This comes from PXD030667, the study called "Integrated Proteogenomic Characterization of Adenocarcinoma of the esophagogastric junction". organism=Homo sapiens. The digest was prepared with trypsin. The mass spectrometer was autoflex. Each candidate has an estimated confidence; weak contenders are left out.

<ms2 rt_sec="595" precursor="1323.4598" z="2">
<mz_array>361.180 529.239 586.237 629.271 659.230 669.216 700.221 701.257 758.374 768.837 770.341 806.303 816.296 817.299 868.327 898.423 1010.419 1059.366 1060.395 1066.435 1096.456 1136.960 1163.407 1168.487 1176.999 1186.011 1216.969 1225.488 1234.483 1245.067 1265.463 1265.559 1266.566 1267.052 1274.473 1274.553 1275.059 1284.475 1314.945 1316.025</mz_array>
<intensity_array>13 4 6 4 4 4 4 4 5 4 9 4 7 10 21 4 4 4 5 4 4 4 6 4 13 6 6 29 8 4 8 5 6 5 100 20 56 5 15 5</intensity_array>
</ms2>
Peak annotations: y_3 at 361.18, b_6 at 586.24, y_6 at 700.22, b_7 at 701.26, y_8-H3PO4 at 770.34, b_8 at 816.30, y_8 at 868.33, y_9-H3PO4 at 898.42, b_10 at 1059.37, y_10 at 1163.41, prec-H3PO4(2+) at 1274.47, prec-NH3(2+) at 1314.95
Best hit: AAEEQGDDQDS[+79.9663]EKS[+79.9663]KPAGS[+79.9663]DGER
Confidence: 0.85
Calculated monoisotopic mass: 2644.9205 Da; Cleavages seen: 8 of 22; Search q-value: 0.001; From protein: Heterogeneous nuclear ribonucleoprotein U-like protein 2 (HNRNPUL2, Q1KMD3); Taxon: Homo sapiens; Stretches of unproven order: A1-G6, Q9-D10, S11-K13, S14-K15, P16-A17, G18-D20, G21-R23